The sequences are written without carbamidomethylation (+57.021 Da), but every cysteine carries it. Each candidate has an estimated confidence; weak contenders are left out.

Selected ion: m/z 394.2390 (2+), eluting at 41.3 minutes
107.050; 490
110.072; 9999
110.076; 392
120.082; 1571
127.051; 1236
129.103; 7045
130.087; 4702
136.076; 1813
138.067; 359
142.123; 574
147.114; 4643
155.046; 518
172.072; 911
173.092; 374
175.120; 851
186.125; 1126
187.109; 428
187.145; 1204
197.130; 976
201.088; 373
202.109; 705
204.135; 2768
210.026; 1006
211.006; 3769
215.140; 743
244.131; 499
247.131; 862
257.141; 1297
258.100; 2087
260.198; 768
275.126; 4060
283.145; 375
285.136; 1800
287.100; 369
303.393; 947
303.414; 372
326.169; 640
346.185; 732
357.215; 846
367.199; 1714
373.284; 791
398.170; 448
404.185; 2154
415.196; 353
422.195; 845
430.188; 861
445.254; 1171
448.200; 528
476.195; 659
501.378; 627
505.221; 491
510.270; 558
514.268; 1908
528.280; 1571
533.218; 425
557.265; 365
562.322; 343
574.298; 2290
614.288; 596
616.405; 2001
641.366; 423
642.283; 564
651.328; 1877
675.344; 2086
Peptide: GNDKLIK (confidence 98%)
Modified residues: none
Theoretical neutral mass: 786.4600 Da
Mass error: +4.4 ppm
Bonds covered: 5 of 6
Precursor neutral mass: 786.463 Da
Residues the ladder does not order: G1-N2
Peaks accounted for:
m/z 129.103: y1-H2O
m/z 130.087: y1-NH3
m/z 147.114: y1
m/z 155.046: b2-NH3
m/z 172.072: b2
m/z 260.198: y2
m/z 287.100: b3
m/z 357.215: y6-NH3^2
m/z 373.284: y3
m/z 398.170: b4-NH3
m/z 415.196: b4
m/z 501.378: y4
m/z 510.270: b5-H2O
m/z 528.280: b5
m/z 616.405: y5
m/z 641.366: b6

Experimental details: The origin of the sample is Drosophila melanogaster. Digestion of the proteins employed trypsin. How were the ions fragmented? By HCD.